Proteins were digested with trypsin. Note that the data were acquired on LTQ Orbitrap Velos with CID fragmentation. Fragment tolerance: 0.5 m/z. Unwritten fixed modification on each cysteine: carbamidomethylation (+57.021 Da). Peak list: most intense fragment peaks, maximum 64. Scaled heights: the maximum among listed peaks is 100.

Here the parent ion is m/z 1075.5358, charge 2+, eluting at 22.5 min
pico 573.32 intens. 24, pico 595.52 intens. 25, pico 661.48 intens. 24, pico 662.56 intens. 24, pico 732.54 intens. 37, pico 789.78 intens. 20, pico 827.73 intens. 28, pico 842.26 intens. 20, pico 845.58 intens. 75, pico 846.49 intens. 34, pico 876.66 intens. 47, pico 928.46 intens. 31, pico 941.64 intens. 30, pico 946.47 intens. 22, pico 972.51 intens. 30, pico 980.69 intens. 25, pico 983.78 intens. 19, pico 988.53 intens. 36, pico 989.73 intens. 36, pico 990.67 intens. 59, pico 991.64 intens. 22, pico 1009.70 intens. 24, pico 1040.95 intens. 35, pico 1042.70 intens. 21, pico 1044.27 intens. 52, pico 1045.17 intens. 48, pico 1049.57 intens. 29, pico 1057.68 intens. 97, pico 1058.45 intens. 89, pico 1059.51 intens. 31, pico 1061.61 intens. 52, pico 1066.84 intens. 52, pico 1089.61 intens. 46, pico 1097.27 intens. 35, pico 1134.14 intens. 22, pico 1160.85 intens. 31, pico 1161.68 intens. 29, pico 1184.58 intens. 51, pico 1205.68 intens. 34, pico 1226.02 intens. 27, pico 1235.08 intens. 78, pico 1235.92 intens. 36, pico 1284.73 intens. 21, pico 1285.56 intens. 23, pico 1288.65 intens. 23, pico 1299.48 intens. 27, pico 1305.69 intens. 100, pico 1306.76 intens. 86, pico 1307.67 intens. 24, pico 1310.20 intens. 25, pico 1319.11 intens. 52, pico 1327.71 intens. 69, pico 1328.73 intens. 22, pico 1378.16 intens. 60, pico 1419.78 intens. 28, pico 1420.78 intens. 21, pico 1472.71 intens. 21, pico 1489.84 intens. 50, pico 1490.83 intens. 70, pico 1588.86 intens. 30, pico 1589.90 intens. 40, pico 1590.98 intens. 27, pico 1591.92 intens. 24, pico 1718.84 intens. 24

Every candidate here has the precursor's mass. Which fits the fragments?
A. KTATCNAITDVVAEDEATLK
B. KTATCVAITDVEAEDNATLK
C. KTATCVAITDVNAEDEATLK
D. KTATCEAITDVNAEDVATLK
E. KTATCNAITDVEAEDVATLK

C

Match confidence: 0.99
Matched peaks: b6 (661.48); b7 (732.54); b8 (845.58); b8 13C (846.49); y8 (876.66); b9 (946.47); y9-H2O (972.51); y9 (990.67); y9 13C (991.64); b10 (1061.61); p-H2O 2+ (1066.84); y10 (1089.61); b11 (1160.85); y12-NH3 (1288.65); y12 (1305.69); y12 13C (1306.76); y14 (1489.84); y15 (1588.86); b15 (1589.90); b15 13C (1590.98); b16 (1718.84)